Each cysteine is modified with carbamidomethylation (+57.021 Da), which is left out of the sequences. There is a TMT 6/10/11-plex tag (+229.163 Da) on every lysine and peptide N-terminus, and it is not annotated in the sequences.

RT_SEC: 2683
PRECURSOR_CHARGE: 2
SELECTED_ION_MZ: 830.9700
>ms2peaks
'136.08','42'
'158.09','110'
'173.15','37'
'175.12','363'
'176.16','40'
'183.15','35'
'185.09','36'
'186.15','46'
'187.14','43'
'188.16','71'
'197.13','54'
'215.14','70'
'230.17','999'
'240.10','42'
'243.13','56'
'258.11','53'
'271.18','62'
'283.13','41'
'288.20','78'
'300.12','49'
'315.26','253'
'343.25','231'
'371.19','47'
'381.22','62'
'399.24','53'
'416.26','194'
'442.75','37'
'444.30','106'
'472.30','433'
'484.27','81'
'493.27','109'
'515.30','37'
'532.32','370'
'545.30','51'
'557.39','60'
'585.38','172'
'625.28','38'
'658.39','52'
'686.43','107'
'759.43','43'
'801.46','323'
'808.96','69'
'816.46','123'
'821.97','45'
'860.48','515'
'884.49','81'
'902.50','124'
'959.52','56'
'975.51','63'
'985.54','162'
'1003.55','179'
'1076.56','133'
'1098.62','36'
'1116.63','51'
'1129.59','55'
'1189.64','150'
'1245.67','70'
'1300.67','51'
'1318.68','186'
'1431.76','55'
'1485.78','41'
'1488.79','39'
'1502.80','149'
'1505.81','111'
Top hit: IELTDTTLEQIR
Estimated confidence: 0.99
Chemical formula: C69[13C]4H126N17[15N]O25
Monoisotopic mass: 1659.9246 Da
Mass error: +0.5 ppm
Cleavages seen: 11 of 11
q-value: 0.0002
Observed mass: 1659.925 Da
Annotation:
175.12 y1
288.20 y2
416.26 y3
545.30 y4
658.39 y5
759.43 y6
860.48 y7
975.51 y8
1076.56 y9
1189.64 y10
1318.68 y11
343.25 b1
472.30 b2
585.38 b3
686.43 b4
801.46 b5
902.50 b6
1003.55 b7
1116.63 b8
1245.67 b9
158.09 y1-NH3
271.18 y2-NH3
399.24 y3-NH3
1300.67 y11-H2O
884.49 b6-H2O
985.54 b7-H2O
1098.62 b8-H2O
315.26 a1
444.30 a2
557.39 a3
821.97 precursor-H2O^2
187.14 LT-CO internal
197.13 LT-H2O internal
215.14 LT internal
240.10 EQ-H2O internal
243.13 EL internal
258.11 EQ internal
371.19 LEQ internal
230.17 intact tag

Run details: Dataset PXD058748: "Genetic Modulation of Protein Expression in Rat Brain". The sample was sourced from Rattus norvegicus. Proteins were proteolysed with trypsin. Instrument used: Orbitrap Fusion. Fragmentation used: HCD.